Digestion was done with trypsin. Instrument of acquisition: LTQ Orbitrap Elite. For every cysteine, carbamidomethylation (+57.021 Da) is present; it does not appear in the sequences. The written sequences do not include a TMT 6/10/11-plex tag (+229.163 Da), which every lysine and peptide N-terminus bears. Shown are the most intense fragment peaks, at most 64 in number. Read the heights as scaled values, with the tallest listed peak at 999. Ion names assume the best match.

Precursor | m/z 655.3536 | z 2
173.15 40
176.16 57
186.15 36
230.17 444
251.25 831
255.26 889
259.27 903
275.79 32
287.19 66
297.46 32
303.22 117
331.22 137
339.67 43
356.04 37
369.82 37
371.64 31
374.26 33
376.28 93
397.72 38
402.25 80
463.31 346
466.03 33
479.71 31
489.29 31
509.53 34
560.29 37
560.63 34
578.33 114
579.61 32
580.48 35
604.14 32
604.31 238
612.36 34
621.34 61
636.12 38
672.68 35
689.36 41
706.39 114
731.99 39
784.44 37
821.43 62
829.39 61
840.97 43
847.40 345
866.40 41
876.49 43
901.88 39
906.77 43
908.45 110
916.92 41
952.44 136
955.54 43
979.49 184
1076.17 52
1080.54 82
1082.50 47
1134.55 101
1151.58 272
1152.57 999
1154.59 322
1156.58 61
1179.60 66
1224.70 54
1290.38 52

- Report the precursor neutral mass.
  By the relation M = (m/z − 1.00728) × 2, M is 1308.693 Da.

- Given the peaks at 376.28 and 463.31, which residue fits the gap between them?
  A residue mass of 87.03, that of serine (S), matches the observed gap of 87.03.

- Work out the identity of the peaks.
  376.28 → y1
463.31 → y2
578.33 → y3
706.39 → y4
821.43 → y5
908.45 → y6
979.49 → y7
331.22 → b1
402.25 → b2
489.29 → b3
604.31 → b4
847.40 → b6
689.36 → y4-17
829.39 → b6-18
303.22 → a1
374.26 → a2
230.17 → cleaved tag

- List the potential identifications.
  TASDQDSK [high]

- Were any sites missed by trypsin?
  Zero.

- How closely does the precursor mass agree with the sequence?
  The calculated m/z is 655.3536, so the error is 0.0 ppm.